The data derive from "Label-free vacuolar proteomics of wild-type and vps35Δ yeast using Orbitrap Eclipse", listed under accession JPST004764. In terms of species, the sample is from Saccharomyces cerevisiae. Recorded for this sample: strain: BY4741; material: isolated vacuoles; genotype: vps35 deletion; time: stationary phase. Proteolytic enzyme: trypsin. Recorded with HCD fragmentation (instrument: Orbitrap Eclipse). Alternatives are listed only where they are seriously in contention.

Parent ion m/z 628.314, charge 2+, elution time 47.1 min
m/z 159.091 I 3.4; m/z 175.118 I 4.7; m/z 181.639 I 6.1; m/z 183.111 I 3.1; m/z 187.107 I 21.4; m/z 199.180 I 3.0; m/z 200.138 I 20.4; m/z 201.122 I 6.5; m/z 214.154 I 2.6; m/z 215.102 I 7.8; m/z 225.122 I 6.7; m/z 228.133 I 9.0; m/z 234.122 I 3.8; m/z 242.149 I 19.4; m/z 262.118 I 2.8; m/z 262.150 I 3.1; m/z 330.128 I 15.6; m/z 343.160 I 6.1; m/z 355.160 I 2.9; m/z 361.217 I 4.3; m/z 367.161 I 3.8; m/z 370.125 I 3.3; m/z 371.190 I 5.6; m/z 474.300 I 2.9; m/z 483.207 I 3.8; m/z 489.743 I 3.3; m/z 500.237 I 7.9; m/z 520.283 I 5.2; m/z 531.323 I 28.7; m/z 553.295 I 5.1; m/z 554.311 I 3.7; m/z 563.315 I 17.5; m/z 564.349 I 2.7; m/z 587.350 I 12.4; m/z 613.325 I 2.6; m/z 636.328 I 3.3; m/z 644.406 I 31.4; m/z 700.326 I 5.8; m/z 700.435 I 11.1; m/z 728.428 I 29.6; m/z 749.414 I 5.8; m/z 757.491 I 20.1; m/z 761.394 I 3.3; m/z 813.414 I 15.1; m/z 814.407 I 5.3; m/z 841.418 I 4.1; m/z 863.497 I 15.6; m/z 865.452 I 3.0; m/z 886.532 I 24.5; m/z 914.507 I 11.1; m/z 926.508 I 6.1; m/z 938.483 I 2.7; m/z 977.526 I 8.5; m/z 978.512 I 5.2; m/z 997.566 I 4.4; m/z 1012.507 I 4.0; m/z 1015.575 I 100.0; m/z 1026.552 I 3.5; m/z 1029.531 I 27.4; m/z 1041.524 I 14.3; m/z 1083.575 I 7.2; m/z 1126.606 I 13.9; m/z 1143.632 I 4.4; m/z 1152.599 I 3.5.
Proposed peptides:
#1 DVDILM(+15.99)GTFTK	strong
Modified residues: oxidation on M6; Elemental formula: C55H90N12O19S; Monoisotopic mass: 1254.6166 Da; Intensity explained: 16%; Cleavages seen: 5 of 10; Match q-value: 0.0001; Protein: Serine palmitoyltransferase 2 (LCB2, P40970); Organism: Saccharomyces cerevisiae
Peak labels:
187.107 a2
215.102 b2
330.128 b3
553.295 y5
636.328 y6-CH4SO
700.326 y6
749.414 y7-CH4SO
813.414 y7
977.526 y9-CH4SO
1041.524 y9
Another precursor seems to contribute: IQEEILGLVSR [z=2] - y1 175.118, b2 242.149, y2 262.150, y3 361.217, b3 371.190, y4 474.300, b4 500.237, y5 531.323, y6 644.406, y7 757.491, y8 886.532, y9 1015.575, y10 1143.632